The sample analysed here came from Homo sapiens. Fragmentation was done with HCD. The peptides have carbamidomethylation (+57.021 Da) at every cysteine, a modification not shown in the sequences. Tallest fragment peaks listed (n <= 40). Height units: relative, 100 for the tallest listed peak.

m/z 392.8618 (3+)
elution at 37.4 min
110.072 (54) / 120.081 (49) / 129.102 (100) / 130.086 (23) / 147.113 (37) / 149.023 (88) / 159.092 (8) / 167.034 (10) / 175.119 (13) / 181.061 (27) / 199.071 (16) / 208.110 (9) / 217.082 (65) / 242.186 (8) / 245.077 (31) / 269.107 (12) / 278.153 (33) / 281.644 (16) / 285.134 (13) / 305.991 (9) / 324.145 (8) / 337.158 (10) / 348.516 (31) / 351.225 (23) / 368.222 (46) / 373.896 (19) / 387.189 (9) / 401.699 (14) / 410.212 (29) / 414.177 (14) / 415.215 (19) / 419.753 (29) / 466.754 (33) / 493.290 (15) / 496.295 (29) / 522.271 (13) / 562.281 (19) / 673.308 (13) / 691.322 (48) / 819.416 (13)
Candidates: {"DELKEFHMK": "99%"}
Modified residues: none
Mass error: -0.8 ppm
Matched intensity: 65%
Cleavages seen: 7 of 8
Source protein: Vasculin-like protein 1 (GPBP1L1, Q9HC44)
Location: 413-421
Organism: Homo sapiens
Interpreted peaks:
- y1-18, 129.102
- a2, 217.082
- Imm-H, 110.072
- Imm-F, 120.081
- y5, 691.322
- y1, 147.113
- y2, 278.153
- y7^2, 466.754
- b2, 245.077
- y6^2, 410.212
- y1-17, 130.086
- y4, 562.281
- y3, 415.215
- y4^2, 281.644
- y6-17^2, 401.699
- int EFH, 414.177
- y5-18, 673.308
- y6, 819.416
- y8-18^2, 522.271
- int FH, 285.134
- int HM, 269.107
- y5-18^2, 337.158
- parent-17^3, 387.189
- y3^2, 208.110
- int LK, 242.186